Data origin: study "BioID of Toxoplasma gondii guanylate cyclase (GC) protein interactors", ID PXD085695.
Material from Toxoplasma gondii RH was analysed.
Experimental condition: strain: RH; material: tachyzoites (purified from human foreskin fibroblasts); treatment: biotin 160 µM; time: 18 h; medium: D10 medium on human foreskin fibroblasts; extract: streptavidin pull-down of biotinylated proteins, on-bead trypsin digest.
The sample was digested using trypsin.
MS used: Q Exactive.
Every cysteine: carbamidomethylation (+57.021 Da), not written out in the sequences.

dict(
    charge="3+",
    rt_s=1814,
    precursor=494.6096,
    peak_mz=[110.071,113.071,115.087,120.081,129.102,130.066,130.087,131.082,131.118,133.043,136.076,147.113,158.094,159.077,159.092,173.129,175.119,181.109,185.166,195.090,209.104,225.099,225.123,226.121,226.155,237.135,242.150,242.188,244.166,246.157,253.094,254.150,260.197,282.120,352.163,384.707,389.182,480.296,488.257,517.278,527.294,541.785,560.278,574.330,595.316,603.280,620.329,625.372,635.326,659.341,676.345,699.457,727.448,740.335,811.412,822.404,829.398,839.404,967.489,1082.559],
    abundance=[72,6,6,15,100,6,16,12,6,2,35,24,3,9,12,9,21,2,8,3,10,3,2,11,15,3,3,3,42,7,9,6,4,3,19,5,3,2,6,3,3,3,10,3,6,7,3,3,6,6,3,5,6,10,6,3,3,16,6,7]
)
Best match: ASIKPQYVDHVPK
P(correct): 99%
Formula: C68H108N18O19 | Precursor error: +2.1 ppm | Bonds covered: 7 of 12 | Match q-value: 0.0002 | Protein: ABC transporter, putative (BN1205_037500, B9Q0D3) | Residues: 177-189 | Measured neutral mass: 1480.807 Da | Order not shown by the fragments: A1-S2, I3-K4, P5-Q6, Y7-V8, H10-V11
Assigned peaks:
110.071	imm. H
129.102	y1-H2O
130.087	y1-NH3
131.082	a2
136.076	imm. Y
147.113	y1
159.077	b2
226.155	y2-H2O
244.166	y2
254.150	b3-H2O
352.163	int(VDH)
389.182	int(PQY)
480.296	y4
517.278	int(KPQY)
541.785	y9^2
595.316	y5
603.280	int(PQYVD)
625.372	b6
659.341	b12-H2O^2
740.335	int(PQYVDH)
967.489	y8-H2O
1082.559	y9